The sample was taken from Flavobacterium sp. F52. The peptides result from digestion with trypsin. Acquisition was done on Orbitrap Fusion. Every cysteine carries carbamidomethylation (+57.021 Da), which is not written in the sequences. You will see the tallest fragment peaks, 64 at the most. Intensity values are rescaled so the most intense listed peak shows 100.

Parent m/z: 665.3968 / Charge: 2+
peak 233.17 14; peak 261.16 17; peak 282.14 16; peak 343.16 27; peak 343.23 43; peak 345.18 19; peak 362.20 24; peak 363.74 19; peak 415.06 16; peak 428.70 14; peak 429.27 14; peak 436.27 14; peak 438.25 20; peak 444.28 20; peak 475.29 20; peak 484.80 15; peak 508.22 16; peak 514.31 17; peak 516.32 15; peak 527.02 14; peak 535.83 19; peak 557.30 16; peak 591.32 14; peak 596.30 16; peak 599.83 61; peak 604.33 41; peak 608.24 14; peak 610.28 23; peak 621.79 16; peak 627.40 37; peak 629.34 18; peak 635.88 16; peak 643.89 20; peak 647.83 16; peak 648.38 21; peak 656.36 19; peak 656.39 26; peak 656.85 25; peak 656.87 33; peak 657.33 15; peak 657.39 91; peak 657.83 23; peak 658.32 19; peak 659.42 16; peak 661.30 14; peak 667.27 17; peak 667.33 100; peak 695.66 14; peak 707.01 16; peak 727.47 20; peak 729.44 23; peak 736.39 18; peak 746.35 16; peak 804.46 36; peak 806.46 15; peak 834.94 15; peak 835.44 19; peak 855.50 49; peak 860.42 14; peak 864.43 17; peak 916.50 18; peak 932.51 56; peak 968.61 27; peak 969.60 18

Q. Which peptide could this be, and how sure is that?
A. RFPIIVEITNK
Confidence in the match: high

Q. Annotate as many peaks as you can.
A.
- 261.16: y2
- 362.20: y3
- 475.29: y4
- 604.33: y5
- 514.31: b4
- 627.40: b5
- 363.74: b6++
- 855.50: b7
- 484.80: b8++
- 345.18: y3-NH3
- 656.39: parent-H2O++
- 656.87: parent-NH3++